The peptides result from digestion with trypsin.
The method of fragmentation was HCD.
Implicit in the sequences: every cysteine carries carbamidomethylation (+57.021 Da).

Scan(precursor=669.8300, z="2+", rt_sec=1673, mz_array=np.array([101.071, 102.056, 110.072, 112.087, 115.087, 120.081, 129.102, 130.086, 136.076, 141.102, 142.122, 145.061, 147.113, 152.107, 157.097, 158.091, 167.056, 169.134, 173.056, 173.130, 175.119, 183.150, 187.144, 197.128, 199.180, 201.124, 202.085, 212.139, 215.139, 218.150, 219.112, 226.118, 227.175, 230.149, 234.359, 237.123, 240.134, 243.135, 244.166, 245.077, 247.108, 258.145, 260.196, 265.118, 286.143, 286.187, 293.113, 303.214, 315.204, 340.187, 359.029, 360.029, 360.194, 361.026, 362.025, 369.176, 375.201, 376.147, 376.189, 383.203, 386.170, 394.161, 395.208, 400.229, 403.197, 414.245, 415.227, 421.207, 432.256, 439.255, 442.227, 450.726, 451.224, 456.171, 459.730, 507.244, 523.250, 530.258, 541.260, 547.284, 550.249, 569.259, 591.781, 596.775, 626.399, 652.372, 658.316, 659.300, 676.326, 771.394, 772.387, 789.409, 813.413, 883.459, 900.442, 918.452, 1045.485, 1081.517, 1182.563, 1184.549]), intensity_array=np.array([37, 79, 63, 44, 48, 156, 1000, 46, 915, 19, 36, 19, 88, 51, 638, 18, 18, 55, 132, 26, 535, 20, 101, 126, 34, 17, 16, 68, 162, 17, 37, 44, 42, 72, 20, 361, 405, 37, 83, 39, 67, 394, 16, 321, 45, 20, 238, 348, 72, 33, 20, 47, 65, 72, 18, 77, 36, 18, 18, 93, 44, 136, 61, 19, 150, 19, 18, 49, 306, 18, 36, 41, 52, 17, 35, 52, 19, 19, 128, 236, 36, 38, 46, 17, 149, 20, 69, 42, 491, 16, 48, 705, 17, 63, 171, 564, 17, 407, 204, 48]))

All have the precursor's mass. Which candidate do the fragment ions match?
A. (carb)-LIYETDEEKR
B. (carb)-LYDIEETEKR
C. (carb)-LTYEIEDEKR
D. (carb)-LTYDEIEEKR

Chosen: C ((carb)-LTYEIEDEKR). b and y ions with a match: 7 for A, 6 for B, 17 for C and 12 for D.

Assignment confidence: 0.99
Assigned peaks: 129.102 -> a1+, 136.076 -> imm Y, 789.409 -> y6+, 157.097 -> b1+, 918.452 -> y7+, 175.119 -> y1+, 676.326 -> y5+, 1081.517 -> y8+, 240.134 -> b2-H2O+, 258.145 -> b2+, 237.123 -> int(TY-CO), 303.214 -> y2+, 265.118 -> int(TY), 432.256 -> y3+, 293.113 -> int(YE), 547.284 -> y4+, 1182.563 -> y9+, 900.442 -> y7-H2O+, 215.139 -> int(EI-CO), 403.197 -> b3-H2O+, 394.161 -> int(TYE), 541.260 -> y8++, 102.056 -> imm E, 230.149 -> a2+, 658.316 -> y5-H2O+, 247.108 -> int(TY-H2O), 395.208 -> y6++, 507.244 -> int(TYEI), 421.207 -> b3+, 772.387 -> y6-NH3+, 591.781 -> y9++, 112.087 -> imm R-NH3, 659.300 -> y5-NH3+, 450.726 -> y7-H2O++, 245.077 -> int(ED), 243.135 -> int(EI), 550.249 -> b4+, 459.730 -> y7++, 286.187 -> y2-NH3+, 530.258 -> y4-NH3+, 414.245 -> y3-H2O+, 158.091 -> y1-NH3+, 415.227 -> y3-NH3+, 376.147 -> int(TYE-H2O), 771.394 -> y6-H2O+